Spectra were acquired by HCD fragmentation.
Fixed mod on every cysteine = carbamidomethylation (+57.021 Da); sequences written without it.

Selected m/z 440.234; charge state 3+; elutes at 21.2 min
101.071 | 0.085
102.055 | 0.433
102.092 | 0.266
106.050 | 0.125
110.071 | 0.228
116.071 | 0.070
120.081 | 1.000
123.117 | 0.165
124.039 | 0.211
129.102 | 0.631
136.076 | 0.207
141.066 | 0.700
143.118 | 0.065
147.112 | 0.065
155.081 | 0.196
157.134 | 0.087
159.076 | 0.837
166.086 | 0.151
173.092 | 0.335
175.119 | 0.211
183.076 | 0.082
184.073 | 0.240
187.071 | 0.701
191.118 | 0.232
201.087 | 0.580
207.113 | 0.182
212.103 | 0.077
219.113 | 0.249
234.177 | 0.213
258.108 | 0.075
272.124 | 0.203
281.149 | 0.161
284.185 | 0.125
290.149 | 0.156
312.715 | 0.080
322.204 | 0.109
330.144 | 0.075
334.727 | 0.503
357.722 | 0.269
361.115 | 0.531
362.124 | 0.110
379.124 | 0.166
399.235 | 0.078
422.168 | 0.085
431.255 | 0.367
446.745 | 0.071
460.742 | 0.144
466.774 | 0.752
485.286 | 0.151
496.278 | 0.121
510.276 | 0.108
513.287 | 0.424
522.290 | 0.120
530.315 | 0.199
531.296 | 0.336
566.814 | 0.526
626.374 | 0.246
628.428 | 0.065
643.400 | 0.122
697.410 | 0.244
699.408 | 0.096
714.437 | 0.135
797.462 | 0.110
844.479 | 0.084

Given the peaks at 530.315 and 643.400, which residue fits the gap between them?
Difference 113.085, in line with leucine or isoleucine (L/I) (residue mass 113.084).

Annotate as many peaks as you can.
m/z 102.055: imm E
m/z 120.081: imm F
m/z 159.076: a2+
m/z 173.092: internal EA-CO
m/z 175.119: y1+
m/z 183.076: internal EA-H2O
m/z 187.071: b2+
m/z 191.118: internal AF-CO
m/z 201.087: internal EA
m/z 219.113: internal AF
m/z 258.108: b3+
m/z 272.124: internal AEA
m/z 290.149: internal AFA
m/z 322.204: y6++
m/z 357.722: y7++
m/z 431.255: y8++
m/z 466.774: y9++
m/z 513.287: y5-NH3+
m/z 522.290: y10-H2O++
m/z 530.315: y5+
m/z 531.296: y10++
m/z 566.814: y11++
m/z 626.374: y6-NH3+
m/z 643.400: y6+
m/z 697.410: y7-NH3+
m/z 714.437: y7+
m/z 844.479: y8-NH3+

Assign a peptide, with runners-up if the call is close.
{"GEAEAFAIGARAR": "very strong"}

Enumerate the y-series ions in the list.
y1, y5, y6, y7, y8, y9, y10 and y11.